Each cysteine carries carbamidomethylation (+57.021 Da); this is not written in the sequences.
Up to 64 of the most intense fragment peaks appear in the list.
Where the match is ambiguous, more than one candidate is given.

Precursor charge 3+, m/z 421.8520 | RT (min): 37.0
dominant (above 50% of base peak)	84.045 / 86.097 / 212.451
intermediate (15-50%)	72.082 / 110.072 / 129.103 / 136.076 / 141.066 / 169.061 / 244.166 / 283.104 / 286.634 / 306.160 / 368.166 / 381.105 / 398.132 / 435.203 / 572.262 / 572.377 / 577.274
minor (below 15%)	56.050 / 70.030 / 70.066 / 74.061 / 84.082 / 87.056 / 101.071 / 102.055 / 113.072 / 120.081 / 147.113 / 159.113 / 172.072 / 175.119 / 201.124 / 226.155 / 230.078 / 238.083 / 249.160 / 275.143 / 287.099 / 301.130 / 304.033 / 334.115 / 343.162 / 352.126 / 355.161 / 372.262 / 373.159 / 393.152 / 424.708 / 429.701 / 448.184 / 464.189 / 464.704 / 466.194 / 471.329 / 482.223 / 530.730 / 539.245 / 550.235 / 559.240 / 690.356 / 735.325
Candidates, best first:
* EGNDLYHEMR (near certain, 99%)
Modifications: none
Calculated mass: 1262.5350 Da
Explained intensity: 58%
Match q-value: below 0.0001
Protein: ATP synthase subunit beta (CNAG_05918, J9VPP7)
Location: 261-270
Species: Cryptococcus neoformans
Fragment matches: 175.119 is y1 | 306.160 is y2 | 435.203 is y3 | 572.262 is y4 | 286.634 is y4^2 | 735.325 is y5 | 368.166 is y5^2 | 424.708 is y6^2 | 482.223 is y7^2 | 539.245 is y8^2 | 530.730 is y8-17^2 | 559.240 is y9-17^2 | 169.061 is b2-18 | 283.104 is b3-18 | 398.132 is b4-18 | 102.055 is a1 | 172.072 is internal GN | 230.078 is internal ND | 287.099 is internal GND | 301.130 is internal YH | 343.162 is internal NDL | 84.045 is E-18 immonium | 86.097 is L/I immonium | 87.056 is N immonium | 110.072 is H immonium | 136.076 is Y immonium

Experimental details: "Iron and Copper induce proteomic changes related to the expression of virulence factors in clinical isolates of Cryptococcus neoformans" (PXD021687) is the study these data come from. Species of origin: Cryptococcus neoformans VNI. Conditions of this sample: strain: clinical isolate 2807 (VNI); material: cytoplasmic protein extract of yeast cells; medium: minimal medium. Digest: trypsin. Instrument | Q Exactive HF.